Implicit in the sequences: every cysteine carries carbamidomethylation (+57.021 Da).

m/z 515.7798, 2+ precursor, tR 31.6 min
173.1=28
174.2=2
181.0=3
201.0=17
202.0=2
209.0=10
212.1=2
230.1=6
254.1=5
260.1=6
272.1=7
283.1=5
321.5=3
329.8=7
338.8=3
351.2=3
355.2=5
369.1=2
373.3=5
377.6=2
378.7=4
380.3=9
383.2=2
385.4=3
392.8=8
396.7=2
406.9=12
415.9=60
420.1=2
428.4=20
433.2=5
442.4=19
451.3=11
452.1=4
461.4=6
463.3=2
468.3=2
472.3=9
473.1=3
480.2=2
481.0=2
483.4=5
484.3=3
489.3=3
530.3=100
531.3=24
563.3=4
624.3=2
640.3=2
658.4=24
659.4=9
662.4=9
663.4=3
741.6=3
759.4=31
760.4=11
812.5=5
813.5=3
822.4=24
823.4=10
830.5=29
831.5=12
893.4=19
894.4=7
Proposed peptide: SLATKPREE [confident]
Chemical formula: C43H75N13O16
Calculated monoisotopic mass: 1029.5455 Da
Precursor mass error: -0.4 ppm
Intensity explained: 68%
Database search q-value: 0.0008
Protein match: Threonine--tRNA ligase, cytoplasmic (ths1, P87144)
Taxon: Schizosaccharomyces pombe
Observed mass: 1029.545 Da
Fragment ions:
* 433.2 = y3+
* 530.3 = y4+
* 658.4 = y5+
* 329.8 = y5++
* 759.4 = y6+
* 380.3 = y6++
* 830.5 = y7+
* 415.9 = y7++
* 472.3 = y8++
* 201.0 = b2+
* 272.1 = b3+
* 373.3 = b4+
* 442.4 = b8++
* 260.1 = y2-NH3+
* 640.3 = y5-H2O+
* 812.5 = y7-H2O+
* 406.9 = y7-H2O++
* 254.1 = b3-H2O+
* 355.2 = b4-H2O+
* 483.4 = b5-H2O+
* 173.1 = a2+
* 531.3 = y4+ 13C
* 659.4 = y5+ 13C
* 760.4 = y6+ 13C
* 831.5 = y7+ 13C

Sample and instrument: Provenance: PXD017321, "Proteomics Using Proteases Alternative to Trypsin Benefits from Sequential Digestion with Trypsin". Sample source (organism): Schizosaccharomyces pombe OY26. Recorded for this sample: strain: oy26; material: whole cell lysate; extract: in-gel digest with GluC. The enzyme used for digestion was Glu-C. Mass spectrometer: LTQ Orbitrap Elite. Fragmentation method: CID. The fragment scans are low resolution (about ±0.5 m/z).